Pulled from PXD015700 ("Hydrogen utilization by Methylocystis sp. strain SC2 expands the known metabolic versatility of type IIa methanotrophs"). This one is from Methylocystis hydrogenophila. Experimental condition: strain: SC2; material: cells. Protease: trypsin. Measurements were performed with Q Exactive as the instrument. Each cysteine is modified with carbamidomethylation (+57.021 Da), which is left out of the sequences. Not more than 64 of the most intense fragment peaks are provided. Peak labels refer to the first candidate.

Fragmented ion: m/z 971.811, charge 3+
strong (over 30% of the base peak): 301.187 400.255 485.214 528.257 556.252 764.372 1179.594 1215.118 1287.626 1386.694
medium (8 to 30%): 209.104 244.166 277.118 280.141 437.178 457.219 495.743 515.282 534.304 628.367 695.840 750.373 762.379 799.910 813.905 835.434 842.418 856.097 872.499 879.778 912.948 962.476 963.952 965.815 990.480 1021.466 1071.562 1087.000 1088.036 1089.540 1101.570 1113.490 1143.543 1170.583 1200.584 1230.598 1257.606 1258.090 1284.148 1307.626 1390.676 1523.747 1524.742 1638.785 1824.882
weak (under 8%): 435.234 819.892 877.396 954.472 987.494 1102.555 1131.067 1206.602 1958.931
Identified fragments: 209.104 internal-AH | 244.166 y2 | 277.118 b2 | 280.141 internal-AHA | 301.187 y3 | 400.255 y4 | 435.234 internal-PSHI | 457.219 a4 | 485.214 b4 | 495.743 b9 2+ | 515.282 y5 | 528.257 a5 | 534.304 internal-PSHIV | 556.252 b5 | 628.367 y6 | 695.840 b13 2+ | 762.379 y14 2+ | 764.372 b14 2+ | 813.905 b15 2+ | 819.892 y15 2+ | 842.418 b16 2+ | 856.097 y24 3+ | 872.499 y8 | 877.396 b8 | 879.778 y25 3+ | 912.948 y17 2+ | 962.476 y18 2+ | 963.952 b18 2+ | 965.815 p-H2O 3+ | 990.480 b9 | 1021.466 b19 2+ | 1087.000 b20 2+ | 1089.540 b10 | 1101.570 y10 | 1131.067 y21 2+ | 1143.543 b21 2+ | 1170.583 y22-H2O 2+ | 1179.594 y22 2+ | 1206.602 y23-NH3 2+ | 1215.118 y23 2+ | 1230.598 y11 | 1287.626 y12 | 1386.694 y13 | 1390.676 b13 | 1523.747 y14 | 1524.742 y14 13C | 1638.785 y15 | 1824.882 y17
Suggested sequence: FEAHAPSHIVSVDHVGENDMILDVGPK (confidence 0.99)
Modified residues: none
Chemical formula: C128H197N35O41S
Theoretical neutral mass: 2912.4127 Da
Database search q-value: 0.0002
Protein: Phosphoglycerate kinase (pgk, A0A3G8M6X9)
Residues: 273-299
Precursor neutral mass: 2912.411 Da
Order not shown by the fragments: F1-E2, S7-H8, S11-V12, P26-K27